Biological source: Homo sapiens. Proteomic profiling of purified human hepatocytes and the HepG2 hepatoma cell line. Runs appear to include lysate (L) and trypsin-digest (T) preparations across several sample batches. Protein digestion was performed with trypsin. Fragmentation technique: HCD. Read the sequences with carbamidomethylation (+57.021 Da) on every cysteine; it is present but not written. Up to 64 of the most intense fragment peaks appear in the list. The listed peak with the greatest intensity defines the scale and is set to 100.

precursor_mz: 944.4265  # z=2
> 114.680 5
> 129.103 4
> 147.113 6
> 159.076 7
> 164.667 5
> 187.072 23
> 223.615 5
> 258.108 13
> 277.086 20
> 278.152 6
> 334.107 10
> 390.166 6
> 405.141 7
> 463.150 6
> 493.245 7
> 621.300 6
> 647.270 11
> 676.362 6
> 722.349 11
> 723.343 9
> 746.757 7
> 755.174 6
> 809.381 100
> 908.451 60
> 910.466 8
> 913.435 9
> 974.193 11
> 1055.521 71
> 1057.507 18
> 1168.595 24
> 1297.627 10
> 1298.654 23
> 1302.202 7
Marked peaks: y1-H2O = 129.103, y1 = 147.113, a2 = 159.076, b2 = 187.072, b3 = 258.108, internal EM(ox) = 277.086, y2 = 278.152, internal GEM(ox) = 334.107, internal M(ox)EL = 390.166, internal AGEM(ox) = 405.141, internal GEM(ox)E = 463.150, y4 = 493.245, y5 = 621.300, y6 = 722.349, y7 = 809.381, y8 = 908.451, y9 = 1055.521, y10 = 1168.595
Possible peptides:
* GEAGEM(ox)ELFVSTQNTMK, 99%
Chemical formula: C78H126N20O30S2 | Mass error: -0.3 ppm | Explained intensity: 73% | Bond coverage: 11 of 16 | Protein: Xanthine dehydrogenase/oxidase (XDH, P47989) | Position in protein: 756-772 | Species: Homo sapiens